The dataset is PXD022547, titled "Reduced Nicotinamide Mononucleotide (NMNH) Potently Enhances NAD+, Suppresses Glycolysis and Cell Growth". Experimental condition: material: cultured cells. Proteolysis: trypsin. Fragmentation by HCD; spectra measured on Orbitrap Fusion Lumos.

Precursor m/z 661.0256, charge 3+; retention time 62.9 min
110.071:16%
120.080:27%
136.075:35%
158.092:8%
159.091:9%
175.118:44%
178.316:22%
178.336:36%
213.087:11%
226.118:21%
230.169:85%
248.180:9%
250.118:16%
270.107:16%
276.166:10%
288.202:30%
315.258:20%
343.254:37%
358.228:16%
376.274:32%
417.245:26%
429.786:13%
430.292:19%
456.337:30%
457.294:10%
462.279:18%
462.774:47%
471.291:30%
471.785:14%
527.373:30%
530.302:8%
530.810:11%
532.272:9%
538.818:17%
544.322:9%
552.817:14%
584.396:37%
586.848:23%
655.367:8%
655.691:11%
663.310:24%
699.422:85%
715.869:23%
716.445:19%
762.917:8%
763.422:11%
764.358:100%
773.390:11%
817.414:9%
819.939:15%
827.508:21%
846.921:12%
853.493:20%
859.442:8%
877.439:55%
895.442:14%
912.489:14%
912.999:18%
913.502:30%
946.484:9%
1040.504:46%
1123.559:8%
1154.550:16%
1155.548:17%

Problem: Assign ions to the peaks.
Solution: 136.075: imm(Y), 158.092: y1-NH3, 175.118: y1, 230.169: intact tag, 288.202: y2, 417.245: y3, 462.279: b7-H2O++, 462.774: b7-NH3++, 532.272: y4, 552.817: b8++, 663.310: y5, 764.358: y6, 827.508: b6, 859.442: y7-H2O, 877.439: y7, 1040.504: y8, 1154.550: y9, 1155.548: y9 M+1

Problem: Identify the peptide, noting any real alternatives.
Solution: ILAGDK[+229.1629]NYITMDELR
Probability: 0.99

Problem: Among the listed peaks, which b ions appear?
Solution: b6 and b8.

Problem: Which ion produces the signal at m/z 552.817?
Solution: m/z 552.817 is assigned as b8++, that is, the first 8 residues (ILAGDKNY), charge 2+.

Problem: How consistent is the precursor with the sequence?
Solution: Compared with the calculated m/z (661.0257), the error amounts to -0.2 ppm.

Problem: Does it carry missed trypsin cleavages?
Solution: Yes, 1: after K6.